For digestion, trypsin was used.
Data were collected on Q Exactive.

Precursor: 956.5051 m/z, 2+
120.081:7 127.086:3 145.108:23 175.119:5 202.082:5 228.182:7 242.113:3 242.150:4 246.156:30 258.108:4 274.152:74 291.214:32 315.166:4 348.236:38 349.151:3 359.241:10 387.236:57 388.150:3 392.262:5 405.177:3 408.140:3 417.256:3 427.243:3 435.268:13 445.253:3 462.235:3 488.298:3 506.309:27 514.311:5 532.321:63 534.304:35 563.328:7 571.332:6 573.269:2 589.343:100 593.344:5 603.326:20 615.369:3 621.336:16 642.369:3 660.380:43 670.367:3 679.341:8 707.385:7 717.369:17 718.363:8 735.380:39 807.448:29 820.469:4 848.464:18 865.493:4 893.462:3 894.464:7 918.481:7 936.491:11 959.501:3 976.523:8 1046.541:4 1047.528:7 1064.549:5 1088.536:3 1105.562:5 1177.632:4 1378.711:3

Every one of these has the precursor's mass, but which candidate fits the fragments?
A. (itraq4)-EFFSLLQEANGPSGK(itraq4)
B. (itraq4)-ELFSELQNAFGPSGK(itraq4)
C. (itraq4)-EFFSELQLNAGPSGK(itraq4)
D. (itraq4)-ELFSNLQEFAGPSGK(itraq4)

Choice D, (itraq4)-ELFSNLQEFAGPSGK(itraq4).

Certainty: 0.99
Interpreted peaks:
y1 291.214
y2 348.236
y3 435.268
y4 532.321
y5 589.343
y6 660.380
y7 807.448
y8 936.491
y9 1064.549
y10 1177.632
y12 1378.711
b1 274.152
b2 387.236
b3 534.304
b4 621.336
b5 735.380
b6 848.464
b7 976.523
b8 1105.562
y3-18 417.256
y4-18 514.311
y5-18 571.332
y6-18 642.369
y8-18 918.481
y9-18 1046.541
y9-17 1047.528
b4-18 603.326
b5-18 717.369
b7-17 959.501
b8-17 1088.536
a1 246.156
a2 359.241
a3 506.309
a4 593.344
a5 707.385
a6 820.469
int(SN) 202.082
int(GPS) 242.113
int(LQ) 242.150
int(QE) 258.108
int(SNL) 315.166
int(FSN) 349.151
int(QEF) 405.177
int(LFSN) 462.235
Imm-F 120.081
cleaved tag 145.108